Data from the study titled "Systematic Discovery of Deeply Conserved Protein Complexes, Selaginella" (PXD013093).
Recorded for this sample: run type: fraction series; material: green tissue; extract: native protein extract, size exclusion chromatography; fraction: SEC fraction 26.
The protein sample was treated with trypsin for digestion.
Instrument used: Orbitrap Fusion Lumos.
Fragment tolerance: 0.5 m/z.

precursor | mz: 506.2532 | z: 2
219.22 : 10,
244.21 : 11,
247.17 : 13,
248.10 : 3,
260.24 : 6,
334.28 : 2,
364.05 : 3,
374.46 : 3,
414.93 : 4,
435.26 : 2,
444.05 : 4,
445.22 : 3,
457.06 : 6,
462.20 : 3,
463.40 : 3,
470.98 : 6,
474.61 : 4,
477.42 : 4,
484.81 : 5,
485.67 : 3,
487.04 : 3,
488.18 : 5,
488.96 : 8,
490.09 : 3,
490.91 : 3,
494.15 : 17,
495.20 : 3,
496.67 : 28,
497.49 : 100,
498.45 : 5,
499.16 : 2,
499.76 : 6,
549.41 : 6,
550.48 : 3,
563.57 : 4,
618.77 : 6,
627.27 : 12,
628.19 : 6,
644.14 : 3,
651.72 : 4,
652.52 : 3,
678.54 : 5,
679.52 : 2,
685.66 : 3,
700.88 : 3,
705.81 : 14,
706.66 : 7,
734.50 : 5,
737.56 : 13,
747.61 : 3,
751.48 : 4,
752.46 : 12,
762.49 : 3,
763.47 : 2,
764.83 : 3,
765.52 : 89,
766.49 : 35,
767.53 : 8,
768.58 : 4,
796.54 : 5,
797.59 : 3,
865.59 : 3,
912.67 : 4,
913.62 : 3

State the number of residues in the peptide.
It has 9 residues.

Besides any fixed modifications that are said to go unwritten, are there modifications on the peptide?
Nope.

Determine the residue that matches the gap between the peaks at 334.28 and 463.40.
The step is 129.12; glutamate (E) has residue mass 129.04 and matches it.

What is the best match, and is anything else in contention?
- VFSESSDIK [0.99]

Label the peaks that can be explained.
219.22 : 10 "a2",
244.21 : 11 "unknown",
247.17 : 13 "b2",
248.10 : 3 "unknown",
260.24 : 6 "y2",
334.28 : 2 "b3",
364.05 : 3 "unknown",
374.46 : 3 "unknown",
414.93 : 4 "unknown",
435.26 : 2 "unknown",
444.05 : 4 "unknown",
445.22 : 3 "unknown",
457.06 : 6 "unknown",
462.20 : 3 "unknown",
463.40 : 3 "b4",
470.98 : 6 "unknown",
474.61 : 4 "unknown",
477.42 : 4 "unknown",
484.81 : 5 "unknown",
485.67 : 3 "unknown",
487.04 : 3 "unknown",
488.18 : 5 "unknown",
488.96 : 8 "unknown",
490.09 : 3 "unknown",
490.91 : 3 "unknown",
494.15 : 17 "unknown",
495.20 : 3 "unknown",
496.67 : 28 "unknown",
497.49 : 100 "p-H2O^2+",
498.45 : 5 "unknown",
499.16 : 2 "unknown",
499.76 : 6 "unknown",
549.41 : 6 "y5",
550.48 : 3 "unknown",
563.57 : 4 "unknown",
618.77 : 6 "unknown",
627.27 : 12 "unknown",
628.19 : 6 "unknown",
644.14 : 3 "unknown",
651.72 : 4 "unknown",
652.52 : 3 "unknown",
678.54 : 5 "y6",
679.52 : 2 "y6 isotope",
685.66 : 3 "unknown",
700.88 : 3 "unknown",
705.81 : 14 "unknown",
706.66 : 7 "unknown",
734.50 : 5 "b7-H2O",
737.56 : 13 "unknown",
747.61 : 3 "unknown",
751.48 : 4 "unknown",
752.46 : 12 "b7",
762.49 : 3 "unknown",
763.47 : 2 "unknown",
764.83 : 3 "unknown",
765.52 : 89 "y7",
766.49 : 35 "y7 isotope",
767.53 : 8 "unknown",
768.58 : 4 "unknown",
796.54 : 5 "unknown",
797.59 : 3 "unknown",
865.59 : 3 "b8",
912.67 : 4 "y8",
913.62 : 3 "y8 isotope"